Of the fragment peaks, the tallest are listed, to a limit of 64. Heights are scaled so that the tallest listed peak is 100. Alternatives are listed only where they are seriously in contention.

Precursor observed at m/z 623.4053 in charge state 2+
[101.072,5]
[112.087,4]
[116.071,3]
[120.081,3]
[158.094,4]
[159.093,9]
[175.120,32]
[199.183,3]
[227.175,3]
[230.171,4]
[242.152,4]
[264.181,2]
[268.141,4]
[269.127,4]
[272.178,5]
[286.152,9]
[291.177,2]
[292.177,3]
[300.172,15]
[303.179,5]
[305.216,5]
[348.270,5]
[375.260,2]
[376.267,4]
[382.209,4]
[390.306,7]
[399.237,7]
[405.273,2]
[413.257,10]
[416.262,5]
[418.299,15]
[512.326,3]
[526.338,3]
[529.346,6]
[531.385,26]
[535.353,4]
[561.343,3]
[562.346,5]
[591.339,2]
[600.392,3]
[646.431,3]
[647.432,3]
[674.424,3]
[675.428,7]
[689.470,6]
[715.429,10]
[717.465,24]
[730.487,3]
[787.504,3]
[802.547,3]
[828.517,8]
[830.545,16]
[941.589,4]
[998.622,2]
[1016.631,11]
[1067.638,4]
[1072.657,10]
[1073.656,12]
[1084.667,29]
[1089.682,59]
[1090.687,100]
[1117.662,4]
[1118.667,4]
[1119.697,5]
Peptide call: [+304.2071]-LLWLLQR
Match confidence: 99%
Modified residues: a TMTpro tag on the N-terminus
Precursor error: +2.5 ppm
Cleavages seen: 6 of 6
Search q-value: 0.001
Protein: Leucine-rich repeat and immunoglobulin-like domain-containing nogo receptor-interacting protein 2 (Lingo2, Q3URE9)
Order not fixed by the main ion series: none
Assigned peaks: 175.120 y1+ | 303.179 y2+ | 416.262 y3+ | 529.346 y4+ | 715.429 y5+ | 828.517 y6+ | 418.299 b1+ | 531.385 b2+ | 717.465 b3+ | 830.545 b4+ | 158.094 y1-NH3+ | 286.152 y2-NH3+ | 399.237 y3-NH3+ | 512.326 y4-NH3+ | 390.306 a1+ | 689.470 a3+ | 413.257 int. LWL | 526.338 int. LWLL | 101.072 Q immonium | 112.087 R-NH3 immonium | 159.093 W immonium | 305.216 intact tag

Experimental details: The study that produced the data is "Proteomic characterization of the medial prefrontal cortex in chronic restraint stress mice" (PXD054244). Organism of origin: Mus musculus. Sample conditions: material: medial prefrontal cortex. Protein digestion was performed with trypsin. The data come from Orbitrap Fusion Lumos.